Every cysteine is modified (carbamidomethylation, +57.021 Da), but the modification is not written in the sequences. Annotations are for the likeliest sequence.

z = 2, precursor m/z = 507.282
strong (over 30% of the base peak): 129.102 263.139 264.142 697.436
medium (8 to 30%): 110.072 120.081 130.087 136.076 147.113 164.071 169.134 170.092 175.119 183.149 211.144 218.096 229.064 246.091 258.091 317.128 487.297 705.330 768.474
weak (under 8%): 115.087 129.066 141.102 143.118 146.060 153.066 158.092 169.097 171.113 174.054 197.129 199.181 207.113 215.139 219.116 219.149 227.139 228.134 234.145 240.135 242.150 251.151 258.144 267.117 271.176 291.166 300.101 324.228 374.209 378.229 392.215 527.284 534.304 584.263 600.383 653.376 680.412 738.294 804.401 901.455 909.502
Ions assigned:
158.092  y(1)-NH3
175.119  y(1)
218.096  a(2)
229.064  b(2)-NH3
246.091  b(2)
300.101  b(3)-NH3
317.128  b(3)
324.228  internal-PLI
487.297  y(4)
600.383  y(5)
680.412  y(6)-NH3
697.436  y(6)
768.474  y(7)
Putative peptide: NMAPLIQAR (prob. 99%)
Monoisotopic mass: 1012.5488 Da
Share of listed intensity explained: 31%
Bonds covered: 5 of 8
Precursor neutral mass: 1012.549 Da

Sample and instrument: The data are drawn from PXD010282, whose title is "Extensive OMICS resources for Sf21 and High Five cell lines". Organisms in this study: Spodoptera frugiperda and Trichoplusia ni. Conditions of this sample: strain: Sf21; material: cells; extract: tryptic peptides, high pH reversed-phase prefractionated; method: MaxQuant Andromeda peak list, HCD FTMS. The digesting enzyme was trypsin. The peak lists were processed by MaxQuant, which moves fragments of known charge to their 1+ m/z.